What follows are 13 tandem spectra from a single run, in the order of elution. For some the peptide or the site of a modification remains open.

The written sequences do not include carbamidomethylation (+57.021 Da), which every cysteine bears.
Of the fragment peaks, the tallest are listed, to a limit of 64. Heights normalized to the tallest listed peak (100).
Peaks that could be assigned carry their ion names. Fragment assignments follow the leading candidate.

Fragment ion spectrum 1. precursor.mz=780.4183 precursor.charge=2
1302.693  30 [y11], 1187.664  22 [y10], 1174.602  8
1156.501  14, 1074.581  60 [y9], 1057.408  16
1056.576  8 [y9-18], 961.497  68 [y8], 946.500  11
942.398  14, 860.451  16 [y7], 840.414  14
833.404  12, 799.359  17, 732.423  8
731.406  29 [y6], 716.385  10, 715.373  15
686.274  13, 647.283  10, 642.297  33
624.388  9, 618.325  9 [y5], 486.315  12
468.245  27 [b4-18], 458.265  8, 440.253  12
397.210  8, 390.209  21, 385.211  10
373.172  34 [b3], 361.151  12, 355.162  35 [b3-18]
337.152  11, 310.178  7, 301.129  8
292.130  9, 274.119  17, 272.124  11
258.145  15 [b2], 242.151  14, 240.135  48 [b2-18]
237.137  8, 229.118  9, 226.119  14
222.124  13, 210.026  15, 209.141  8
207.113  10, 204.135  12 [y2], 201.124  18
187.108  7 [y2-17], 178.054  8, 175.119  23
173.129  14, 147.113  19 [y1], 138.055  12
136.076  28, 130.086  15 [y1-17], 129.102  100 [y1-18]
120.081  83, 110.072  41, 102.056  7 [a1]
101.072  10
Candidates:
* EKDILTELREEGK	0.99
Bonds covered: 9 of 12 | Measured neutral mass: 1558.822 Da | Order taken from the database: E1-K2, R9-E11

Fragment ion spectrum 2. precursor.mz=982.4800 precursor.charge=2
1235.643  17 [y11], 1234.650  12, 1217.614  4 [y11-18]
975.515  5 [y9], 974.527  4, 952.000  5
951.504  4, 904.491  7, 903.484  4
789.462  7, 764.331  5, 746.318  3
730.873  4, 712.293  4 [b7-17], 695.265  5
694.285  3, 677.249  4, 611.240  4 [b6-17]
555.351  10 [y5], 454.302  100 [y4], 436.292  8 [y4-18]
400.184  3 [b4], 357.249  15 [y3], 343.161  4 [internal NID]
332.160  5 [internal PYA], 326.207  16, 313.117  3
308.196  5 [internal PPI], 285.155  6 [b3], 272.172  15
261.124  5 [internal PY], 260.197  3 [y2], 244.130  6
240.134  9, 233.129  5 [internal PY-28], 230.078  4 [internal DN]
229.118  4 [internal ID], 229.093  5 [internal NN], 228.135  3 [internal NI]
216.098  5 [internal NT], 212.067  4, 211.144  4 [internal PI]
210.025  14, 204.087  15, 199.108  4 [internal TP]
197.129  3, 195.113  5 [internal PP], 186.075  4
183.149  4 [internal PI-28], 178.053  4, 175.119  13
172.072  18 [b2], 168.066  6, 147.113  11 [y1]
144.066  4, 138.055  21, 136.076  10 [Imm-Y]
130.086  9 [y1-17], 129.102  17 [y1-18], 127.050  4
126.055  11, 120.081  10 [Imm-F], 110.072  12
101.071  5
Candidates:
* GNIDNNTPYAN(deam)SFTPPIK	0.55
* GNIDNNTPYANSFTPPIK via the M+1 peak	0.25
* GNIDNN(deam)TPYANSFTPPIK	0.05
Measured neutral mass: 1962.945 Da

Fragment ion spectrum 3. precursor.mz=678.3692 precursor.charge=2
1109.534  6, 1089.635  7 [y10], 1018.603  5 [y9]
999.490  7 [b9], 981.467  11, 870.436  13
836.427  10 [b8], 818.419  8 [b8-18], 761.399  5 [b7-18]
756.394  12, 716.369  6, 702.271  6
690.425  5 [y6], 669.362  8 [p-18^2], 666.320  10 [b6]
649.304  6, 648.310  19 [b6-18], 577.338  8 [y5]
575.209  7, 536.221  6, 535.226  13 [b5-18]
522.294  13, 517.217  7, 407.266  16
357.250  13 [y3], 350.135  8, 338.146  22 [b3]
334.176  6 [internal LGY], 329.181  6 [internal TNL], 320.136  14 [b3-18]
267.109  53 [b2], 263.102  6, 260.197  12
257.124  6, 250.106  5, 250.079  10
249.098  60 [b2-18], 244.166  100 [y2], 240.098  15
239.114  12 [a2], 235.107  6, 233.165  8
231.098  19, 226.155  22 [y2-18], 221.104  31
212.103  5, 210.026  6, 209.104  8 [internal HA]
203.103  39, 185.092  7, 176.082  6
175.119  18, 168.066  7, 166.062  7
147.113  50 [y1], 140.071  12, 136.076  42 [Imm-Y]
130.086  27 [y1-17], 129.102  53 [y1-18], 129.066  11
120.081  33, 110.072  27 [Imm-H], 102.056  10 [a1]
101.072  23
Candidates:
* EHATNLLGYLPK	0.99
Bonds covered: 8 of 11 | Measured neutral mass: 1354.724 Da | Order taken from the database: E1-H2, T4-L6

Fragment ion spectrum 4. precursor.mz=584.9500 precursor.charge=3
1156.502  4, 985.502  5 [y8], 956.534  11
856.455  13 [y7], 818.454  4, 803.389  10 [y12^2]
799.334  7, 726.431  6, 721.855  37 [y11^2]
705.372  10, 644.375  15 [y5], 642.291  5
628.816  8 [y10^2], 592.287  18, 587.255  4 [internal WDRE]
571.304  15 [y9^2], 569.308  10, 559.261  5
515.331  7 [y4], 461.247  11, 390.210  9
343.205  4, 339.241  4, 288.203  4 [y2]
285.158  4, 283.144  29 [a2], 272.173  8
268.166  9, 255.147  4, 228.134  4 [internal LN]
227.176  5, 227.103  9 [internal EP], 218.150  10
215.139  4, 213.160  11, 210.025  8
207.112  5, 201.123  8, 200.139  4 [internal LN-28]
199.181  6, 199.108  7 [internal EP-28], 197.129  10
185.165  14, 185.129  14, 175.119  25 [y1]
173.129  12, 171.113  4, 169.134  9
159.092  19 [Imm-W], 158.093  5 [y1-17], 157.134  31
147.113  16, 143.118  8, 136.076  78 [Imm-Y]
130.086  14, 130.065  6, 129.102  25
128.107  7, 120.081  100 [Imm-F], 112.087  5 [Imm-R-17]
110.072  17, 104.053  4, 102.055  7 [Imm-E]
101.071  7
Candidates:
* FYWDREPDELNIR	0.99
Bonds covered: 10 of 12 | Measured neutral mass: 1751.828 Da | Order taken from the database: P7-D8, L10-N11

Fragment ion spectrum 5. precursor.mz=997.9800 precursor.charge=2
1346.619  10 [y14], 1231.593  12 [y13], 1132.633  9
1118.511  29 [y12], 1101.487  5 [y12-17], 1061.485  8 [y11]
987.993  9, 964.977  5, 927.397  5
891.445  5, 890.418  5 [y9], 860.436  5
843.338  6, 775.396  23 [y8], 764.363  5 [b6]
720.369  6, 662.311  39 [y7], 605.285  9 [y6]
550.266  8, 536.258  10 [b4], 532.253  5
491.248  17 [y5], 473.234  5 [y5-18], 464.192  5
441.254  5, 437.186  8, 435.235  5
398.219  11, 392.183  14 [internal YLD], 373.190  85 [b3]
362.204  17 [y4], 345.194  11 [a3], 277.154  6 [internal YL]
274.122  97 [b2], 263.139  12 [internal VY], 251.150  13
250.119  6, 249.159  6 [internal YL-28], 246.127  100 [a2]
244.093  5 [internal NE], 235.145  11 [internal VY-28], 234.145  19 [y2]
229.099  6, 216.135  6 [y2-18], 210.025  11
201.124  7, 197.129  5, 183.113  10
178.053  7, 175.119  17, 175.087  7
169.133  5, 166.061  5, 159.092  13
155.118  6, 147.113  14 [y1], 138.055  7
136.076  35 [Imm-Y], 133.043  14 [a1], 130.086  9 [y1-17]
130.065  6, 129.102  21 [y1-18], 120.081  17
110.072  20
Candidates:
* CLVYLDIGGNDIGNEGASK	0.99
Bonds covered: 15 of 18 | Measured neutral mass: 1993.945 Da | Order taken from the database: C1-L2, G9-N10, G16-A17

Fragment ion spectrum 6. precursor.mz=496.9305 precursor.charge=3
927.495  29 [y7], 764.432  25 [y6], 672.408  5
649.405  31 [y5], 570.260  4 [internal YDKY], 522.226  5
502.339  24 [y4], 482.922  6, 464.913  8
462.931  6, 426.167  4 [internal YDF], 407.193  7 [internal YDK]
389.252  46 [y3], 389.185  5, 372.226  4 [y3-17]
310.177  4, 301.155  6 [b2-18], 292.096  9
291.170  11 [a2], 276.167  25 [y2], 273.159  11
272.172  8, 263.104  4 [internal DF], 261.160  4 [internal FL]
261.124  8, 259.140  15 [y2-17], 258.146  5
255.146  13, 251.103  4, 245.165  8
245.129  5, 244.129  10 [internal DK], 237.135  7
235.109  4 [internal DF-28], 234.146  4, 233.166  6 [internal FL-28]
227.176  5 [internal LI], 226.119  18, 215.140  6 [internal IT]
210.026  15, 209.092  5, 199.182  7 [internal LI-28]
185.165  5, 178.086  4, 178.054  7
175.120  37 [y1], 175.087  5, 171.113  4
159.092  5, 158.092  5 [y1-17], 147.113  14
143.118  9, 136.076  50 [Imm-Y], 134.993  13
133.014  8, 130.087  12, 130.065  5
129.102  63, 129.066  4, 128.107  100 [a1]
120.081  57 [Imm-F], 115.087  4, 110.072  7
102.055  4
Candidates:
* (ac)-LYDKYDFLITR	0.99
Bonds covered: 7 of 10 | Measured neutral mass: 1487.770 Da | Order taken from the database: L1-K4

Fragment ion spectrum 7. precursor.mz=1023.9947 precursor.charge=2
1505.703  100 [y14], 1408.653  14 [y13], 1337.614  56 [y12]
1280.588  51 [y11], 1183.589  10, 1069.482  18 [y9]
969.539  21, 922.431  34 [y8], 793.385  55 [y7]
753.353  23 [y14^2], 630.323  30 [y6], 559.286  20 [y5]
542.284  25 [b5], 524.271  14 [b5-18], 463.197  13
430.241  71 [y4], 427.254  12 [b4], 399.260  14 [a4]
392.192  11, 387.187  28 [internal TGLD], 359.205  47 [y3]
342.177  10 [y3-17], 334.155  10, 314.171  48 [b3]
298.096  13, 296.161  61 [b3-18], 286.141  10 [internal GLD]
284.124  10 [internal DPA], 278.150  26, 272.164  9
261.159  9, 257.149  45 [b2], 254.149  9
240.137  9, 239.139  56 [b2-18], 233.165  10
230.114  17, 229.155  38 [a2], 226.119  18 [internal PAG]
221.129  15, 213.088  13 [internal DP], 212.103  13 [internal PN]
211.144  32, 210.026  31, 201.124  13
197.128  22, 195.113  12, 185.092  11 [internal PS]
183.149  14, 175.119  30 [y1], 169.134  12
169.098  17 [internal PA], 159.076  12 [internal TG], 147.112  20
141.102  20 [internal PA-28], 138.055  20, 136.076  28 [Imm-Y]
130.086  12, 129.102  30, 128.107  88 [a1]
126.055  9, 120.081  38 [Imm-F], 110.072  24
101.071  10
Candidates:
* (ac)-ITGLDPAGPNFEYAEAPSR	0.99
Bonds covered: 15 of 18 | Measured neutral mass: 2045.975 Da | Order taken from the database: I1-T2, P9-N10, P17-S18

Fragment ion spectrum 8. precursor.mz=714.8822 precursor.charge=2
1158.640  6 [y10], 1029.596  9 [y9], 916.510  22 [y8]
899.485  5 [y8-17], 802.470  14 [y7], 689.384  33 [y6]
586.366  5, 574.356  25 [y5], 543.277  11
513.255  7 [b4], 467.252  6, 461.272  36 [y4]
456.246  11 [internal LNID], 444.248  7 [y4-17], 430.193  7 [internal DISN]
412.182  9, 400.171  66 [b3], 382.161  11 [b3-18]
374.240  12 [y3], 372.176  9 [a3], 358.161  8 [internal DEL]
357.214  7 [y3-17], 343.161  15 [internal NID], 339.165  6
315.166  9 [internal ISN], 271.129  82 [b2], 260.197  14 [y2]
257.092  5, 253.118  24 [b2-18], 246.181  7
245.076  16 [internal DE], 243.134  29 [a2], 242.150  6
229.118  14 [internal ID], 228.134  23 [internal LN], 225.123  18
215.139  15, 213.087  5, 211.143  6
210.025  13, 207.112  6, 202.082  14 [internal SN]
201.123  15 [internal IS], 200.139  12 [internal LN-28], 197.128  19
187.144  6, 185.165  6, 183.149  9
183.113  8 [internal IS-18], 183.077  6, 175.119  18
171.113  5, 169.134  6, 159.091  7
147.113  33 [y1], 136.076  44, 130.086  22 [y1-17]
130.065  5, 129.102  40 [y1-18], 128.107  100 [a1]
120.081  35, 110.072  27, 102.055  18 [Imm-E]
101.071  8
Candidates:
* (ac)-LDELNIDISNIK	0.99
Bonds covered: 10 of 11 | Measured neutral mass: 1427.750 Da | Order taken from the database: L1-D2

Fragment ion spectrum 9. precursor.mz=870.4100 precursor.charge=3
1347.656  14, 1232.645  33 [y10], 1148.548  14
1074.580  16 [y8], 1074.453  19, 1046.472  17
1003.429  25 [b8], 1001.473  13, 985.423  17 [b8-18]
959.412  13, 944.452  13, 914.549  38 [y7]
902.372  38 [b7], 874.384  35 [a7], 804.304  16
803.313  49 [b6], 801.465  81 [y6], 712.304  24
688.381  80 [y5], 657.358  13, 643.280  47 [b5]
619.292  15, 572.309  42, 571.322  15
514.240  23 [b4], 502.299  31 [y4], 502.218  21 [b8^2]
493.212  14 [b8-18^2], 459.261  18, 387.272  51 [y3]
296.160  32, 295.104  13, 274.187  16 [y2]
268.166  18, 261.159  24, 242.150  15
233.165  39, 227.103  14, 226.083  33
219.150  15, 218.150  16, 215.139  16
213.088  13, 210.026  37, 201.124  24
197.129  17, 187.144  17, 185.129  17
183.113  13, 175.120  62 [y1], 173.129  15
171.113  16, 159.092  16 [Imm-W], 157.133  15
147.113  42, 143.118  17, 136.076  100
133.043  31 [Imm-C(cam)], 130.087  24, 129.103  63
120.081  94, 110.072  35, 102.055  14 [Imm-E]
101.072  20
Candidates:
* RNNEECVTASTDGTCIIWDLVR	0.99
Bonds covered: 14 of 21 | Measured neutral mass: 2608.208 Da | Order taken from the database: R1-E4, A9-D12, G13-T14

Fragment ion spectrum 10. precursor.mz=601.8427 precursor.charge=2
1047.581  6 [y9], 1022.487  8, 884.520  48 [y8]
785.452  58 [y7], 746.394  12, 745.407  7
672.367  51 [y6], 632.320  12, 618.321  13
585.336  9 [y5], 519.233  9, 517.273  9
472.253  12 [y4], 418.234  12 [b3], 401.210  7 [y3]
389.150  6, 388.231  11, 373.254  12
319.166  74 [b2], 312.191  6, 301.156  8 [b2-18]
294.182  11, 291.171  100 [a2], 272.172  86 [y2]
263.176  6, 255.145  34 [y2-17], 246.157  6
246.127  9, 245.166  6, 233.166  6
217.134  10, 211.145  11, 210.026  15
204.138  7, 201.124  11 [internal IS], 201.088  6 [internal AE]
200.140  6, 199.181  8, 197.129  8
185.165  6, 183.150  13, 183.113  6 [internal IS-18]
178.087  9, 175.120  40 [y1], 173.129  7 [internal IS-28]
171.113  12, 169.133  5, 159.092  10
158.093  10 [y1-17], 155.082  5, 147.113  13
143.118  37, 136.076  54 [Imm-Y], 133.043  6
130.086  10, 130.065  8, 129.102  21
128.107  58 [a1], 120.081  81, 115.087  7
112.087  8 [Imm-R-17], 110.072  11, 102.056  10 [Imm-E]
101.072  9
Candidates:
* (ac)-IYVISLAEPR	0.99
Bonds covered: 9 of 9 | Measured neutral mass: 1201.671 Da | Order taken from the database: none

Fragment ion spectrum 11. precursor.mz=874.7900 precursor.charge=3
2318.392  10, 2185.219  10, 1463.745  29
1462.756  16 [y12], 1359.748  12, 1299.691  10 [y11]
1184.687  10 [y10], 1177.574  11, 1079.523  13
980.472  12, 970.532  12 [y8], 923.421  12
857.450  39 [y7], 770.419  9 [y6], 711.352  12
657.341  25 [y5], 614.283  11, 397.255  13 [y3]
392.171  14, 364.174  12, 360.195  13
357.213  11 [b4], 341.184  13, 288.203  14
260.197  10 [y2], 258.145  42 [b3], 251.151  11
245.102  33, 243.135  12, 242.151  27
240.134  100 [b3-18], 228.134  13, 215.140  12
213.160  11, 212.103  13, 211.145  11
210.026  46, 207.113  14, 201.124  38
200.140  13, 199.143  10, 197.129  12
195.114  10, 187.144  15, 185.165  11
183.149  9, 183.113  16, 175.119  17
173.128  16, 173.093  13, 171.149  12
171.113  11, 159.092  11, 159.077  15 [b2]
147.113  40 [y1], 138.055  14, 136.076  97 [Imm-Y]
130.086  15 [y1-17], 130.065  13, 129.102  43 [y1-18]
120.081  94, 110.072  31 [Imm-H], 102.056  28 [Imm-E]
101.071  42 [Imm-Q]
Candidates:
* ASVVTASSGSALQYDTLISLMEHLK via the M+1 peak	0.90
Bonds covered: 13 of 24 | Measured neutral mass: 2621.348 Da (M+1 peak) | Order taken from the database: A1-S2, T5-Q13, T16-L17, M21-E22

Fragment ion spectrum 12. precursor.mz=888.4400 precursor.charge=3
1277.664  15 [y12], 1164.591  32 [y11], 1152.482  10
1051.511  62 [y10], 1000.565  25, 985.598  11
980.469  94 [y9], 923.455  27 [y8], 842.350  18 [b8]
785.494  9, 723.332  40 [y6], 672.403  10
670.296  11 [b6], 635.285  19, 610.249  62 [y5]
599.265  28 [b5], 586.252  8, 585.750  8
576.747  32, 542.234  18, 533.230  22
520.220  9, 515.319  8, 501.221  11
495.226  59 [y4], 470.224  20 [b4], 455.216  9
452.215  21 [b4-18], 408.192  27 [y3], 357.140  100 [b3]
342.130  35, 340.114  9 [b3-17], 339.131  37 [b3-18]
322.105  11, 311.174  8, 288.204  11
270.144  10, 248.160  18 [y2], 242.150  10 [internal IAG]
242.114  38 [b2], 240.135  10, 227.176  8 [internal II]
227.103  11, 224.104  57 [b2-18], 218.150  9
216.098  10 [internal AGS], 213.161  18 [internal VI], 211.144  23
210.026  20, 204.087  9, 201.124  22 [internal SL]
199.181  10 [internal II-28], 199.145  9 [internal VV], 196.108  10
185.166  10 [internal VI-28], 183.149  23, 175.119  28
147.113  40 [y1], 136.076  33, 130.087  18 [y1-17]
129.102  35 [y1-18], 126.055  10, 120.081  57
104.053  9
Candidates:
* (ac)-AQDIEAGDGTTSVVIIAGSLLDSCTK	0.99
Bonds covered: 17 of 25 | Measured neutral mass: 2662.298 Da | Order taken from the database: A1-Q2, G7-D8, G9-V14, S19-L20

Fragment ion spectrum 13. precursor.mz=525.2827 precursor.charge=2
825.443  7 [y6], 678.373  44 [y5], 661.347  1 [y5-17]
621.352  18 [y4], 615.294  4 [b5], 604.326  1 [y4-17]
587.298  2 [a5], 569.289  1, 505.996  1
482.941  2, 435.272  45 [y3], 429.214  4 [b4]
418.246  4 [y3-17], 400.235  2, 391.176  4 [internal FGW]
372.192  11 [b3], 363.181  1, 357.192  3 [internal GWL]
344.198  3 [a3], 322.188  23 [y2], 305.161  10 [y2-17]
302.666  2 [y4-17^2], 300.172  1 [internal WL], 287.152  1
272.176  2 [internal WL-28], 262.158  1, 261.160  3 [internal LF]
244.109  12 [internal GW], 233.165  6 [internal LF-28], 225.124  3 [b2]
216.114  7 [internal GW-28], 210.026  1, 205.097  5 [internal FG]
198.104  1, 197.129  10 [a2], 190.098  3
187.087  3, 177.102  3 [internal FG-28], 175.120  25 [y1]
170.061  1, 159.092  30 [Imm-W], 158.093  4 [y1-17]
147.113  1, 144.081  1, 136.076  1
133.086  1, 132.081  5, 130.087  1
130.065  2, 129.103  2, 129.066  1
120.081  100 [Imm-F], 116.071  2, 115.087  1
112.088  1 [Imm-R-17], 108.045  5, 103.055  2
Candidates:
* (pyro)-QLFGWLFR	0.99
Bonds covered: 6 of 7 | Measured neutral mass: 1048.551 Da | Order taken from the database: Q1-L2

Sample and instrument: Sample source (organism): Homo sapiens. Recorded for this sample: material: ejaculated spermatozoa. Enzyme: trypsin. Fragmentation by HCD.